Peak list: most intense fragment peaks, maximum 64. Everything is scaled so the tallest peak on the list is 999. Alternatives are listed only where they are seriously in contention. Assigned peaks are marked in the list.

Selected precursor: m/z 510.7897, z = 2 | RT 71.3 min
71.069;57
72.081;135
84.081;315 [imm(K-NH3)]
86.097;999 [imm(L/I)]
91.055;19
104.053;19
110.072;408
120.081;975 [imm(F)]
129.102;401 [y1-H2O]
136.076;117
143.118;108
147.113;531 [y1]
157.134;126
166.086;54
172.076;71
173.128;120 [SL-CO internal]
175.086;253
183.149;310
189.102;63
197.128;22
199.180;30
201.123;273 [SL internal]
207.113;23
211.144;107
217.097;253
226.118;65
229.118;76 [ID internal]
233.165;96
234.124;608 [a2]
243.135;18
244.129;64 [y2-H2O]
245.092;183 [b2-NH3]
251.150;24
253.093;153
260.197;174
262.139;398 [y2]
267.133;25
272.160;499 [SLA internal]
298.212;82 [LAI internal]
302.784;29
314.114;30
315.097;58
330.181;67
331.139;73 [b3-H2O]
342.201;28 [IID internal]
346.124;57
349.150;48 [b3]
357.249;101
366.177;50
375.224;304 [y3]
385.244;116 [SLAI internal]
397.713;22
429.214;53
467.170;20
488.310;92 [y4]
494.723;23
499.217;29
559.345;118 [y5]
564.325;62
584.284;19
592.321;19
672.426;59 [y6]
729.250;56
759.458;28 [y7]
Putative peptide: NFSLAIIDK (0.99)
Mods: none
Chemical formula: C47H77N11O14
Theoretical neutral mass: 1019.5651 Da
Precursor error: -0.3 ppm
Explained intensity: 65%
Cleavages seen: 7 of 8
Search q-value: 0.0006
Protein: Proteasome subunit beta type-7 (PRE4, P30657)
Organism: Saccharomyces cerevisiae
Neutral mass: 1019.565 Da

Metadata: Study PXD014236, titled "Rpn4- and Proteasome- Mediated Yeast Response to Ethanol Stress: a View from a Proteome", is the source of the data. Origin (species): Saccharomyces cerevisiae. Sample details: medium: YPD. The sample was digested using trypsin. The mass spectrometer used for acquisition was Q Exactive HF.